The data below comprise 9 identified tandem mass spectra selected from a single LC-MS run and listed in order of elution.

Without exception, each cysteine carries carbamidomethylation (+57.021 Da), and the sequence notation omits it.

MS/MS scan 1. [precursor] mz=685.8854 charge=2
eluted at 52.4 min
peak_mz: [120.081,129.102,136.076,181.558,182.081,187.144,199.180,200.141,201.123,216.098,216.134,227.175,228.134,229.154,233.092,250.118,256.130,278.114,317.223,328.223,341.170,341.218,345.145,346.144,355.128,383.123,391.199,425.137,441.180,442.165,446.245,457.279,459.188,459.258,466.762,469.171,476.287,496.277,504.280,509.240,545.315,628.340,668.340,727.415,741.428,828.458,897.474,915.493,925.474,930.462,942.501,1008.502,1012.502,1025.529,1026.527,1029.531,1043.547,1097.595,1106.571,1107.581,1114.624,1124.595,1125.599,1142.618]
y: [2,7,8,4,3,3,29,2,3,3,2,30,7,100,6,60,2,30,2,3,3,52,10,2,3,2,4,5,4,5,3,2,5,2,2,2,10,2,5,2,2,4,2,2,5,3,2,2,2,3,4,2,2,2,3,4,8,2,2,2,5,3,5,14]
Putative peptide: ISKQGNLSSQVPL
Estimated probability: 99%
Assigned peaks:
201.123,b2
229.154,y2
328.223,y3
457.279,b4
628.340,b6
741.428,b7
828.458,b8
897.474,b9-18
915.493,b9
1025.529,b10-18
1026.527,b10-17
1043.547,b10
1114.624,a11
1125.599,b11-17
1142.618,b11

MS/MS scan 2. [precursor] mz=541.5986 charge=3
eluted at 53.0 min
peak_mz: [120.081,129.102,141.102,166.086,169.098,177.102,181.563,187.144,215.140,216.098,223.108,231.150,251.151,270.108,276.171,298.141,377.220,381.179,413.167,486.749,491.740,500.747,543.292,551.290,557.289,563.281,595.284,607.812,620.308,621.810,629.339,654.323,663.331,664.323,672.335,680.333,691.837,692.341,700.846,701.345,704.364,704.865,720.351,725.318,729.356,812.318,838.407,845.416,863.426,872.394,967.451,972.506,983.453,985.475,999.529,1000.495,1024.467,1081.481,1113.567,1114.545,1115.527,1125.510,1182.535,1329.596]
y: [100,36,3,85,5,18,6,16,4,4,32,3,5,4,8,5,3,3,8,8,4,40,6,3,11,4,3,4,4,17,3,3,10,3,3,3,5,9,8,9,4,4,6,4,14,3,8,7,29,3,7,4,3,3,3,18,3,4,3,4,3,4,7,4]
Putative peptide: KFTGEGATAHLETGGF
Estimated probability: 99%
Assigned peaks:
120.081,imm. F
166.086,y1
216.098,internal TGG
223.108,y2
251.151,internal HL
276.171,b2
377.220,b3
381.179,y4
491.740,b10-18^2
500.747,b10^2
557.289,b11^2
563.281,b5
595.284,y12^2
620.308,b6
621.810,b12^2
663.331,b13-18^2
672.335,b13^2
691.837,b14-18^2
700.846,b14^2
701.345,b14^2+i
720.351,b15-18^2
729.356,b15^2
845.416,b9-18
863.426,b9
983.453,b10-17
985.475,y10-18
1000.495,b10
1113.567,b11

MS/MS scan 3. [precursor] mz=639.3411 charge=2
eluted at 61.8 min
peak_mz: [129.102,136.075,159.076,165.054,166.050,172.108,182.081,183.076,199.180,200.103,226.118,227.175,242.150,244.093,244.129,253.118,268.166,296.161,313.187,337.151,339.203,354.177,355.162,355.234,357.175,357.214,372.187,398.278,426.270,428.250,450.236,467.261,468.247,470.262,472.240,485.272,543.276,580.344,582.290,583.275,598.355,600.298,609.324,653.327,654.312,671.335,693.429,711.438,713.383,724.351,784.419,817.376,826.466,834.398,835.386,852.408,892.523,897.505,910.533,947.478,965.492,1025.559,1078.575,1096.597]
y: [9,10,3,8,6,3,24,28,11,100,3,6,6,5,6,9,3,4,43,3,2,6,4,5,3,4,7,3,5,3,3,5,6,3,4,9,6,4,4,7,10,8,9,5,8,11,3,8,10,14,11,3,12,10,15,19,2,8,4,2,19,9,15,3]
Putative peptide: AQLIQDKLDAY
Estimated probability: 99%
Assigned peaks:
136.075,imm. Y
172.108,a2
182.081,y1
183.076,b2-17
199.180,internal LI-28
200.103,b2
227.175,internal LI
242.150,internal QL
244.093,internal QD
244.129,internal DK
253.118,y2
296.161,b3-17
313.187,b3
355.234,internal QLI
357.175,internal IQD
357.214,internal DKL
372.187,internal QDK
398.278,a4
426.270,b4
428.250,internal KLDA
470.262,internal LIQD
472.240,internal DKLD
485.272,internal IQDK
609.324,y5
724.351,y6
834.398,y7-18
835.386,y7-17
852.408,y7
892.523,b8-18
910.533,b8
947.478,y8-18
965.492,y8
1025.559,b9
1078.575,y9
1096.597,b10

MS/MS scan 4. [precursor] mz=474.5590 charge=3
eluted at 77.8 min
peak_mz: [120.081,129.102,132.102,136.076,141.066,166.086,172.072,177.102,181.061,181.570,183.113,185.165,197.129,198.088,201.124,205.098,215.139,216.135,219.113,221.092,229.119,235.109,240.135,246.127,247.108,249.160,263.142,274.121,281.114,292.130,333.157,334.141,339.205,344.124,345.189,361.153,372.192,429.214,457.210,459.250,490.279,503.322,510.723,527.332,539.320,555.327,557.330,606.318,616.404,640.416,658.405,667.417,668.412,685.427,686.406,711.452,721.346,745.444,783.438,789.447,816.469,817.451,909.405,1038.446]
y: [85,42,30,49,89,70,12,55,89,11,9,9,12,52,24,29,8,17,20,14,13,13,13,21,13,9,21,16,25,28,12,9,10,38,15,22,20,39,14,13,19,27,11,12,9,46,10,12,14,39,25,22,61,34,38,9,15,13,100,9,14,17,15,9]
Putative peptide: GNLVEGMDFHRF
Estimated probability: 90%
Assigned peaks:
120.081,imm. F
166.086,y1
172.072,b2
459.250,y3
510.723,y8-18^2
606.318,y4
721.346,y5
909.405,y7
1038.446,y8
Another precursor seems to contribute: GFEISKVGL [z=2] - y1 132.102, b2 205.098, b3 334.141, y5 503.322, y6 616.404, y7 745.444

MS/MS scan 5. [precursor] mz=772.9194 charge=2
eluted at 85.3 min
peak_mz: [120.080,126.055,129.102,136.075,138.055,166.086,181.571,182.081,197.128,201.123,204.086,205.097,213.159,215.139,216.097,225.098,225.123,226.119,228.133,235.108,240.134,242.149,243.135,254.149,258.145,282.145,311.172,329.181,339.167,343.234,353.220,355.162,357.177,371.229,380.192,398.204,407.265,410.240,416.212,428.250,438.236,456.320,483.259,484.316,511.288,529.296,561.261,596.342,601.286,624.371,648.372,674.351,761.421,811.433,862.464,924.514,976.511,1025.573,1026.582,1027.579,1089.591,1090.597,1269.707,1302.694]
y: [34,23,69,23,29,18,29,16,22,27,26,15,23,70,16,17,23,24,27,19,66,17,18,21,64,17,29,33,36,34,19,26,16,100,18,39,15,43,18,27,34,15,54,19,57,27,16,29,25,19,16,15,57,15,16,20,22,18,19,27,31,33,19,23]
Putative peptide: ELGGVINTPQEKIF
Estimated probability: 99%
Assigned peaks:
120.080,imm. F
166.086,y1
215.139,a2
225.123,b2-18
228.133,internal LGG
243.135,b2
282.145,b3-18
329.181,a4
339.167,b4-18
353.220,internal EKI-18
355.162,internal PQE
357.177,b4
371.229,internal EKI
407.265,y3
428.250,internal VINT
438.236,b5-18
483.259,internal PQEK
596.342,internal PQEKI
761.421,y6
862.464,y7
976.511,y8
1089.591,y9
1090.597,y9+i
1302.694,y12

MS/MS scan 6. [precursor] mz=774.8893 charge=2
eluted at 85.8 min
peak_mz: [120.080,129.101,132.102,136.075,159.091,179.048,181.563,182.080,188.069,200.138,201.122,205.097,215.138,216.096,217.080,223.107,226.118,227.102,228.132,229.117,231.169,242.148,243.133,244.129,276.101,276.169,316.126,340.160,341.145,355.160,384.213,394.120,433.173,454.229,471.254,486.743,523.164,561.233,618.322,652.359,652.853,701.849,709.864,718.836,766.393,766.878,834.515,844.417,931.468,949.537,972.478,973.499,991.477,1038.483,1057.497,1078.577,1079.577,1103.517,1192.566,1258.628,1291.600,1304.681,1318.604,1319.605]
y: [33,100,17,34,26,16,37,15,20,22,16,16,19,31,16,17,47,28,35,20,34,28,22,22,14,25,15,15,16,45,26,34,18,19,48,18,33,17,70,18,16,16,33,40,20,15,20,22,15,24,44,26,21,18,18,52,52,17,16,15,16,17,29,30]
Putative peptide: FKNLDPEQMSQVL
Estimated probability: 99%
Assigned peaks:
120.080,imm. F
132.102,y1
231.169,y2
276.169,b2
486.743,b8^2
618.322,b5
844.417,b7
972.478,b8
1103.517,b9
1318.604,b11
1319.605,b11+i

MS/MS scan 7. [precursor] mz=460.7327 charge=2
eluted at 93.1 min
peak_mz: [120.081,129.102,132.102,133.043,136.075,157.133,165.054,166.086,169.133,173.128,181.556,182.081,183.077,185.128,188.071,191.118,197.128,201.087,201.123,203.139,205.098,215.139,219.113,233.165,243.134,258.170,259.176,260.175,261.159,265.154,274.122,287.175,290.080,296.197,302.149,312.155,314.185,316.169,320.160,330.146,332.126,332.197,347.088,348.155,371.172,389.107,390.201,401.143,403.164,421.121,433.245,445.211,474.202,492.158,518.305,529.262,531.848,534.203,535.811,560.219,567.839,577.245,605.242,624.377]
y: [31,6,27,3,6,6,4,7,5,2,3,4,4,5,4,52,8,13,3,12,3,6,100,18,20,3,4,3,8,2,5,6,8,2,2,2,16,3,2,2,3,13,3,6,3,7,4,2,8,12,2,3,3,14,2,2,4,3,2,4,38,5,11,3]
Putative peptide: ICEMALAL
Estimated probability: 90%
Assigned peaks:
132.102,y1
133.043,imm. C(cam)
185.128,y2-18
203.139,y2
274.122,b2
403.164,b3
518.305,y5
534.203,b4
577.245,a5
605.242,b5

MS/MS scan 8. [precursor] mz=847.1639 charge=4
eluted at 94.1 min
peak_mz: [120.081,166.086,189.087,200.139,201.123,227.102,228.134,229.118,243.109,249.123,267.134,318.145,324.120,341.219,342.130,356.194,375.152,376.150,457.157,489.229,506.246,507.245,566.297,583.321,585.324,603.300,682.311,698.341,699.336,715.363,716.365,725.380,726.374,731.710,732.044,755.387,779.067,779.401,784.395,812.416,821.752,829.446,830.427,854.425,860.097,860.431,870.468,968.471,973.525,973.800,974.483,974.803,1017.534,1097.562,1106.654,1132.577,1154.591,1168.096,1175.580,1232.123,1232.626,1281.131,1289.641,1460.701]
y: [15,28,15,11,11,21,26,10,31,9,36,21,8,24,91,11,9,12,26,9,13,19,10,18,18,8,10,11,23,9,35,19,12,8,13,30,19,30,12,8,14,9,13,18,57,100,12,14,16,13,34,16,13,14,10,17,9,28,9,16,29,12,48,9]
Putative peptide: IDATNKNIIAEHEIRNISCAAQDPEDLSTF
Estimated probability: 90%
Assigned peaks:
120.081,imm. F
166.086,y1
201.123,a2
229.118,b2
249.123,y2-18
267.134,y2
324.120,internal DPE-18
341.219,internal NII
342.130,internal DPE
457.157,internal DPED
583.321,b11-18^2
716.365,b13-18^2
731.710,b19^3
732.044,b19^3+i
755.387,b20^3
779.067,b21^3
779.401,b21^3+i
821.752,b22^3
860.097,b23^3
860.431,b23^3+i
870.468,b8
973.525,b17^2
973.800,b26^3
1132.577,b20^2
1168.096,b21^2
1232.123,b22^2
1232.626,b22^2+i
1281.131,b23-17^2
1289.641,b23^2

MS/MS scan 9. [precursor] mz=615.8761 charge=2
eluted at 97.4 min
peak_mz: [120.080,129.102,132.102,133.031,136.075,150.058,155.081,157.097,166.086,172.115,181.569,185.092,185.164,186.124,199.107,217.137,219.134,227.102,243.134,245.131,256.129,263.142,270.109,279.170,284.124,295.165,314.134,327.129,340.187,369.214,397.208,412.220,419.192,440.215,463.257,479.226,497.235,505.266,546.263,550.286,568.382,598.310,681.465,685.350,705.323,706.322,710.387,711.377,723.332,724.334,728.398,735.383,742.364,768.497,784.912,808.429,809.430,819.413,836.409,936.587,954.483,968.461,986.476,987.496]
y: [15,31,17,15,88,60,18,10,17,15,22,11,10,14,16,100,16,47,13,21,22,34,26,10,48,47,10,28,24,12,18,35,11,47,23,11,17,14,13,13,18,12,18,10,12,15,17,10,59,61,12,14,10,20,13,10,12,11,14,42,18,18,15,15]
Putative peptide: VGKLGLISPAYL
Estimated probability: 99%
Assigned peaks:
129.102,a2
132.102,y1
136.075,imm. Y
157.097,b2
256.129,internal SPA
295.165,y2
369.214,internal ISPA
419.192,internal SPAY
463.257,y4
550.286,y5
568.382,b6
681.465,b7
768.497,b8
936.587,b10

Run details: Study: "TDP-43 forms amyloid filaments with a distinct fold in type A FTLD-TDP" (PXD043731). Species of origin: Homo sapiens. Sarkosyl-insoluble, pronase-treated TDP-43 filaments dissolved in HFIP, reduced, alkylated, chymotrypsin-digested, STAGE-tip fractionated; nanoLC C18 (HSS T3) on Orbitrap Eclipse, DDA HCD MS2. Proteins were cut into peptides with chymotrypsin. MS/MS on Orbitrap Eclipse, fragmentation by HCD.